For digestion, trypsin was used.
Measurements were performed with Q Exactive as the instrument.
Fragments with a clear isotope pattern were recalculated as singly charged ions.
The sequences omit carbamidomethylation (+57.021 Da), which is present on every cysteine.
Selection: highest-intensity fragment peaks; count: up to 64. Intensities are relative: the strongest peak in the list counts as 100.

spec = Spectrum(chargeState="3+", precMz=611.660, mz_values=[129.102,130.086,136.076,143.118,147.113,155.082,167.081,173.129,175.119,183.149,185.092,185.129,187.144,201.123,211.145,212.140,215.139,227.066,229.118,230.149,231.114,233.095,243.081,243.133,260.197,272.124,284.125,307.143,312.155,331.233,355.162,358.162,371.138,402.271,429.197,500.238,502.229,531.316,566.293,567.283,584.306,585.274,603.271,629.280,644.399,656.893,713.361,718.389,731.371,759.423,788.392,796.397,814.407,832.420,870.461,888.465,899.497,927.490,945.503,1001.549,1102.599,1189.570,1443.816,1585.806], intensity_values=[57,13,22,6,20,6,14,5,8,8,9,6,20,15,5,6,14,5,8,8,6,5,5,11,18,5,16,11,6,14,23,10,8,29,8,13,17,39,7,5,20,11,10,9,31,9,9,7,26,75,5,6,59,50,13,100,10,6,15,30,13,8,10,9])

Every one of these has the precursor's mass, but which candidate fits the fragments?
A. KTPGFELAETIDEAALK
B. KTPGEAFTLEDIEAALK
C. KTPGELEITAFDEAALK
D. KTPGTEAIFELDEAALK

KTPGEAFTLEDIEAALK (B). Matched fragment ions of the b and y series: 7 for A, 16 for B, 6 for C and 9 for D.

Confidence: very high
Explained peaks:
147.11  y1
260.20  y2
331.23  y3
402.27  y4
531.32  y5
644.40  y6
759.42  y7
888.47  y8
1001.55  y9
1102.60  y10
230.15  b2
584.31  b6
731.37  b7
832.42  b8
945.50  b9
1189.57  b11
129.10  y1-H2O
130.09  y1-NH3
870.46  y8-H2O
1585.81  y15-H2O
212.14  b2-H2O
566.29  b6-H2O
713.36  b7-H2O
814.41  b8-H2O
927.49  b9-H2O
155.08  internal-PG
185.13  internal-AL
187.14  internal-TL-CO
201.12  internal-DI-CO
215.14  internal-TL
229.12  internal-DI
243.13  internal-LE
272.12  internal-EAA
284.13  internal-PGE
355.16  internal-PGEA
358.16  internal-LED
429.20  internal-DIEA
502.23  internal-PGEAF